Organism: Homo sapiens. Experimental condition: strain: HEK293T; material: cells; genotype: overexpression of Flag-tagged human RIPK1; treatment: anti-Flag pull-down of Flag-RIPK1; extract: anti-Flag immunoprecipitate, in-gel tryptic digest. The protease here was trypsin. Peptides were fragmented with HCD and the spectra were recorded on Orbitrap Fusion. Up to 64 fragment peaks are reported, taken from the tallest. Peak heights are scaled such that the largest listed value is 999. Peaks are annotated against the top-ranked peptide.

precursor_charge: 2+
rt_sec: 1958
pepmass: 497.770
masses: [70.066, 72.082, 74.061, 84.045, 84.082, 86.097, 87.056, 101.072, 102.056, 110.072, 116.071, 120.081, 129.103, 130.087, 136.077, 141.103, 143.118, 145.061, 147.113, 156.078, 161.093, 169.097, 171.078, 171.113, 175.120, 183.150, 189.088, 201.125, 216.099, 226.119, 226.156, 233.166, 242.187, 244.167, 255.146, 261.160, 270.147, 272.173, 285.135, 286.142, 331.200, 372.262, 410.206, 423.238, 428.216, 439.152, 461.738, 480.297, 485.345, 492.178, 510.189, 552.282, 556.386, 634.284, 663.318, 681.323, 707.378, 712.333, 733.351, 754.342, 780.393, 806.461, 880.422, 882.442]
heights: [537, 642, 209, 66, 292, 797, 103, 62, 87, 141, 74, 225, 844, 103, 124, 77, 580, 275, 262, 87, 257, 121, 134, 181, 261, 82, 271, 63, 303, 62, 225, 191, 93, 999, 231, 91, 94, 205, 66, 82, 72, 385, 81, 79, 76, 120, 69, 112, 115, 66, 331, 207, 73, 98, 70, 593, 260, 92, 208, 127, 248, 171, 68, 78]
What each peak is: 70.07 -> immonium P; 72.08 -> immonium V; 74.06 -> a1; 84.08 -> immonium K-NH3; 86.10 -> immonium L/I; 129.10 -> y1-H2O; 130.09 -> y1-NH3; 147.11 -> y1; 161.09 -> a2; 171.08 -> b2-H2O; 189.09 -> b2; 226.16 -> y2-H2O; 242.19 -> int. LK; 244.17 -> y2; 270.15 -> b3-H2O; 372.26 -> y3; 439.15 -> b4; 485.35 -> y4; 492.18 -> b5-H2O; 510.19 -> b5; 556.39 -> y5; 707.38 -> y6; 733.35 -> b7-H2O
What it could be: {"TSVC(+47.98)ALKPK": 0.90}
Molecular formula: C41H75N11O15S; Calculated monoisotopic mass: 993.5165 Da; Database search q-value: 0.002; Source protein: Guanine nucleotide-binding protein subunit beta-like protein 1 (GNB1L, Q9BYB4); Species: Homo sapiens; Order not fixed by the main ion series: T1-S2